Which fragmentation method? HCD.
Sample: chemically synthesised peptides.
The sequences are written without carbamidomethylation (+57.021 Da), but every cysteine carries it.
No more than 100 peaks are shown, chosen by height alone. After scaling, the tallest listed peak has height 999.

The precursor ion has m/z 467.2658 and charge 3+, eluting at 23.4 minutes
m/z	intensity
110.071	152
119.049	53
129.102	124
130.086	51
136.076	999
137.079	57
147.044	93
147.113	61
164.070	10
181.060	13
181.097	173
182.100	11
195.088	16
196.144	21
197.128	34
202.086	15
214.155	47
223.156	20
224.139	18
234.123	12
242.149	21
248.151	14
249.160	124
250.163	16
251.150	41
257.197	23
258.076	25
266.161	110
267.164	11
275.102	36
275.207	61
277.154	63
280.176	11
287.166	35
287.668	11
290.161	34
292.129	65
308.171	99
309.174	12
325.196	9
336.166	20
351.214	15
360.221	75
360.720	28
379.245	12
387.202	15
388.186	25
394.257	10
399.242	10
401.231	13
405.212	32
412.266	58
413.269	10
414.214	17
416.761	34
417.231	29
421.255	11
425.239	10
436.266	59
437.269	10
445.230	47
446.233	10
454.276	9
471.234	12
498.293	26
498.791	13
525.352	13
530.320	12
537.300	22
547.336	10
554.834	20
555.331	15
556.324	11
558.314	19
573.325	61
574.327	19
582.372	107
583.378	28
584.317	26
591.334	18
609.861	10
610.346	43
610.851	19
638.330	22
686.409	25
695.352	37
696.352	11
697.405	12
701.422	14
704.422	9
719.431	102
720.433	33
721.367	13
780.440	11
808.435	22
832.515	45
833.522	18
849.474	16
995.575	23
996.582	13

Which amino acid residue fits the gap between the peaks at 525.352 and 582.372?
Spacing 57.020 -> glycine (G), residue mass 57.021.

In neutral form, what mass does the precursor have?
That works out to 1398.776 Da: (m/z − 1.00728) × 3.

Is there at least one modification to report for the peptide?
No.

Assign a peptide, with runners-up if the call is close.
YQLYLHGLHKK
How sure: 99%

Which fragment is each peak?
  110.07 immonium H
  129.10 y1-H2O
  130.09 y1-NH3
  136.08 immonium Y
  137.08 immonium Y M+1
  147.11 y1
  195.09 int HG
  214.16 int QL-CO
  223.16 int LH-CO
  242.15 int QL
  249.16 int LY-CO
  250.16 int LY-CO M+1
  251.15 int LH
  257.20 y2-H2O
  266.16 int HK
  267.16 int HK M+1
  275.10 b2-NH3
  275.21 y2
  277.15 int LY
  292.13 b2
  308.17 int LHG
  309.17 int LHG M+1
  360.22 y6²⁺
  360.72 y6²⁺ M+1
  379.25 int LHK
  387.20 b3-H2O
  388.19 b3-NH3
  394.26 y3-H2O
  405.21 b3
  412.27 y3
  413.27 y3 M+1
  414.21 int YLH
  416.76 y7²⁺
  421.26 int LHGL
  436.27 int GLHK
  437.27 int GLHK M+1
  445.23 int HGLH
  446.23 int HGLH M+1
  471.23 int YLHG
  498.29 y8²⁺
  498.79 y8²⁺ M+1
  525.35 y4
  554.83 y9²⁺
  555.33 y9²⁺ M+1
  582.37 y5
  583.38 y5 M+1
  610.35 y10-NH3²⁺
  610.85 y10-NH3²⁺ M+1
  719.43 y6
  720.43 y6 M+1
  832.52 y7
  833.52 y7 M+1
  995.58 y8
  996.58 y8 M+1

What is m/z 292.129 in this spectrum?
The m/z 292.129 peak is b2, meaning the first 2 residues (YQ), charge 1+.